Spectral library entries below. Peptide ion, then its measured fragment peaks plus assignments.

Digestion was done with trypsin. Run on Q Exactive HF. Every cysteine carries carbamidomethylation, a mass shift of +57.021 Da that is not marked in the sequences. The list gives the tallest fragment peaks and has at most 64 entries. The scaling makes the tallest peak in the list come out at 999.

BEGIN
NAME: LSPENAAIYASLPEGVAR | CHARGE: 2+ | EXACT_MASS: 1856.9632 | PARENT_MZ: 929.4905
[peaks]
129.102 : 128
130.087 : 47
136.075 : 154 = Imm-Y
147.113 : 52
155.082 : 45
159.092 : 139
175.119 : 139 = y1
183.112 : 36 = b2-H2O
197.129 : 42
199.108 : 64 = internal PE-CO
201.123 : 59 = b2
210.025 : 130
216.098 : 59
227.102 : 150 = internal PE
244.165 : 120
246.155 : 36 = y2
279.096 : 41
303.047 : 38
341.144 : 227 = internal PEN
398.199 : 36
402.247 : 37 = y4
404.251 : 38
412.183 : 163 = internal PENA
466.194 : 58
483.218 : 202 = internal PENAA
499.209 : 47
553.228 : 36
568.307 : 44
595.273 : 47 = b6-NH3
596.297 : 102
612.306 : 36 = b6
628.341 : 430 = y6
648.307 : 41
662.863 : 47
663.367 : 290
663.864 : 373
666.311 : 106 = b7-NH3
677.361 : 110
683.337 : 66 = b7
740.397 : 159
740.904 : 300
741.415 : 126 = y7
804.429 : 46
805.429 : 55
828.456 : 339 = y8
830.452 : 166
858.468 : 54
863.442 : 49
899.496 : 472 = y9
904.474 : 38
1017.512 : 43
1019.540 : 38
1062.554 : 999 = y10
1064.548 : 45
1163.565 : 216
1175.638 : 439 = y11
1216.645 : 104
1228.659 : 49 = y12-H2O
1229.655 : 104 = y12-NH3
1246.676 : 418 = y12
1317.708 : 140 = y13
1332.673 : 55
1431.748 : 112 = y14
1480.803 : 109
END
Conf.: almost certain, 99%

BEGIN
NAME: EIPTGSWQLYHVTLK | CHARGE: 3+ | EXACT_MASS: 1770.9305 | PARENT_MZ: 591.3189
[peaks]
129.066 : 158
129.102 : 382 = y1-H2O
130.086 : 221 = y1-NH3
136.076 : 569 = Imm-Y
143.118 : 209
147.112 : 410 = y1
159.091 : 242 = Imm-W
169.133 : 97
170.117 : 114
171.113 : 281
173.128 : 923
184.072 : 181
185.165 : 229
195.040 : 105
197.128 : 325
199.107 : 124
201.123 : 378
212.067 : 299
213.160 : 108
215.139 : 999 = a2
219.149 : 167
229.093 : 276
235.108 : 123
243.134 : 92 = b2
246.120 : 93
260.196 : 108 = y2
262.140 : 331
323.099 : 217
340.125 : 184
357.150 : 165
361.244 : 179 = y3
375.223 : 215
442.170 : 98
460.312 : 117 = y4
522.292 : 170
597.372 : 187 = y5
609.325 : 384
653.338 : 189
666.359 : 111 = y11++
668.333 : 99
680.359 : 614
686.825 : 106
687.328 : 369
716.882 : 150 = y12++
743.871 : 101
752.409 : 126
760.434 : 256 = y6
765.403 : 112 = y13++
770.368 : 105
800.895 : 235
815.403 : 166
827.428 : 712
857.393 : 98
873.524 : 216 = y7
914.474 : 197
928.487 : 133
938.457 : 212
955.497 : 182
958.448 : 103
969.438 : 92
972.431 : 132
1001.575 : 115 = y8
1014.496 : 135
1079.505 : 122
END
Conf.: almost certain, 99%